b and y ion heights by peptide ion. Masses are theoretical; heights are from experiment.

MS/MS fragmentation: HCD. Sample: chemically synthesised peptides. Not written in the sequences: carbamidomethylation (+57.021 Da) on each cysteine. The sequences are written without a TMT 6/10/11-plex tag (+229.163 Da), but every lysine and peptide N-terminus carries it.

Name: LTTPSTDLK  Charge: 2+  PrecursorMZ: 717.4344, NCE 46
BEGIN PEAKS
1091.615: 0.030 (y(8))
990.567: 0.020 (y(7))
945.509: 0.110 (b(7))
889.519: 0.200 (y(6))
830.482: 0.020 (b(6))
792.466: 0.090 (y(5))
729.434: 0.030 (b(5))
705.434: 0.100 (y(4))
604.387: 0.130 (y(3))
545.350: 0.280 (b(3))
489.360: 0.780 (y(2))
444.302: 0.730 (b(2))
376.276: 0.580 (y(1))
343.254: 1.000 (b(1))
END PEAKS

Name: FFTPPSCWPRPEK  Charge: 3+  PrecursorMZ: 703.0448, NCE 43
BEGIN PEAKS
1482.772: 0.100 (y(10))
1385.720: 0.090 (y(9))
1288.667: 0.030 (y(8))
1066.523: 0.030 (b(7))
1041.604: 0.030 (y(6))
906.492: 0.080 (b(6))
865.948: 0.020 (y(12)++)
855.525: 0.080 (y(5))
792.414: 0.050 (y(11)++)
741.890: 0.440 (y(10)++)
722.407: 0.020 (b(4))
693.364: 0.190 (y(9)++)
644.837: 0.020 (y(8)++)
625.355: 0.680 (b(3))
602.371: 0.720 (y(3))
524.307: 0.670 (b(2))
521.306: 0.060 (y(6)++)
505.318: 0.110 (y(2))
428.266: 0.090 (y(5)++)
377.239: 1.000 (b(1))
376.276: 0.860 (y(1))
301.689: 0.040 (y(3)++)
END PEAKS

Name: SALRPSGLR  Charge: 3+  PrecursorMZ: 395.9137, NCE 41
BEGIN PEAKS
529.309: 0.960 (y(5))
501.323: 0.290 (b(3))
449.769: 0.120 (b(7)++)
435.269: 0.070 (y(8)++)
432.257: 0.370 (y(4))
421.258: 0.050 (b(6)++)
399.751: 0.050 (y(7)++)
388.239: 1.000 (b(2))
377.742: 0.020 (b(5)++)
345.224: 0.140 (y(3))
343.209: 0.020 (y(6)++)
329.216: 0.120 (b(4)++)
317.202: 0.440 (b(1))
288.203: 0.050 (y(2))
265.158: 0.090 (y(5)++)
175.119: 0.850 (y(1))
END PEAKS

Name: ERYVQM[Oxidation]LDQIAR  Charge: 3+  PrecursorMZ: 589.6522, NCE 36
BEGIN PEAKS
1408.709: 0.014 (b(9))
1280.651: 0.028 (b(8))
990.504: 0.042 (y(8))
905.504: 0.056 (b(5))
862.445: 0.070 (y(7))
796.919: 0.085 (b(11)++)
777.446: 0.070 (b(4))
715.410: 0.479 (y(6))
704.858: 0.437 (b(9)++)
678.377: 0.014 (b(3))
640.829: 0.465 (b(8)++)
602.326: 0.535 (y(5))
583.315: 0.070 (b(7)++)
545.290: 0.380 (y(9)++)
526.773: 0.141 (b(6)++)
515.314: 0.042 (b(2))
487.299: 0.986 (y(4))
453.256: 0.324 (b(5)++)
389.226: 0.085 (b(4)++)
359.240: 0.085 (y(3))
339.692: 0.085 (b(3)++)
258.161: 0.268 (b(2)++)
246.156: 0.141 (y(2))
175.119: 1.000 (y(1))
END PEAKS

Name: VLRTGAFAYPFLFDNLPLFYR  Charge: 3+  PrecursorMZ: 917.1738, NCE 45
BEGIN PEAKS
1541.815: 0.088 (y(12))
1297.694: 0.187 (y(10))
1208.699: 0.396 (b(9))
1184.610: 0.352 (y(9))
1045.636: 0.561 (b(8))
1037.542: 0.242 (y(8))
974.598: 0.472 (b(7))
922.515: 1.000 (y(7))
914.503: 0.077 (b(14)++)
827.530: 0.198 (b(6))
808.472: 0.165 (y(6))
756.493: 0.066 (b(5))
726.914: 0.220 (b(11)++)
695.388: 0.934 (y(5))
653.379: 0.341 (b(10)++)
604.853: 0.714 (b(9)++)
598.424: 0.110 (b(3))
598.335: 0.088 (y(4))
523.321: 0.747 (b(8)++)
487.803: 0.670 (b(7)++)
485.251: 0.275 (y(3))
442.323: 0.308 (b(2))
414.269: 0.198 (b(6)++)
378.750: 0.099 (b(5)++)
338.182: 0.253 (y(2))
329.239: 0.505 (b(1))
299.716: 0.044 (b(3)++)
175.119: 0.835 (y(1))
END PEAKS

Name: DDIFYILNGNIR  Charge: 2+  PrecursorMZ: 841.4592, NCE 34
BEGIN PEAKS
1507.799: 0.040 (b(11))
1394.715: 0.030 (b(10))
1337.721: 0.100 (y(11))
1222.694: 0.320 (y(10))
1109.610: 0.390 (y(9))
996.524: 0.320 (b(6))
962.542: 0.220 (y(8))
883.440: 0.440 (b(5))
799.478: 0.210 (y(7))
720.377: 0.360 (b(4))
686.394: 0.180 (y(6))
669.364: 0.050 (y(11)++)
573.310: 0.390 (y(5))
555.308: 0.030 (y(9)++)
460.224: 1.000 (b(2))
459.267: 0.080 (y(4))
402.246: 0.030 (y(3))
345.197: 0.290 (b(1))
288.203: 0.070 (y(2))
175.119: 0.340 (y(1))
END PEAKS